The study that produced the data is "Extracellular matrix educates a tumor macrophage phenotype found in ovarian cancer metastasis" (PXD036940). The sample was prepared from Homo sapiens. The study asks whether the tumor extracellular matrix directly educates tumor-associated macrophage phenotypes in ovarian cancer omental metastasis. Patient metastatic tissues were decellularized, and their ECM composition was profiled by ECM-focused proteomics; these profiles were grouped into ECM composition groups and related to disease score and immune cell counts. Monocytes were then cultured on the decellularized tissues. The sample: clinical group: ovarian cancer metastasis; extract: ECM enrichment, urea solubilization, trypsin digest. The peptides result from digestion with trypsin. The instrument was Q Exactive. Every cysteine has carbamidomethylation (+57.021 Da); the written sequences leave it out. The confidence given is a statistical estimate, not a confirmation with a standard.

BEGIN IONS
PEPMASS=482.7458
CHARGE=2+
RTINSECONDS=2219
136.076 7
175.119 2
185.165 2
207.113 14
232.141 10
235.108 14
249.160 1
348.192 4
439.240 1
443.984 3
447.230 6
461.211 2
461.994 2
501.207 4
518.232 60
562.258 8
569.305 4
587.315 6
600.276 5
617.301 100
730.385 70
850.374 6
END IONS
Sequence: AYIVGNDGR (prob. 99%)
Modifications: none; Molecular formula: C41H65N13O14; Monoisotopic mass: 963.4774 Da; Intensity explained: 90%; Cleavages seen: 7 of 8; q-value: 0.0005; Species: Homo sapiens; Termini: one end was not made by the enzyme; Stretches of unproven order: N6-D7
Peak labels: 136.076 immonium Y | 175.119 y(1) | 207.113 a(2) | 232.141 y(2) | 235.108 b(2) | 348.192 b(3) | 447.230 y(8)^2+ | 461.211 y(4) | 501.207 y(5)-NH3 | 518.232 y(5) | 600.276 y(6)-NH3 | 617.301 y(6) | 730.385 y(7)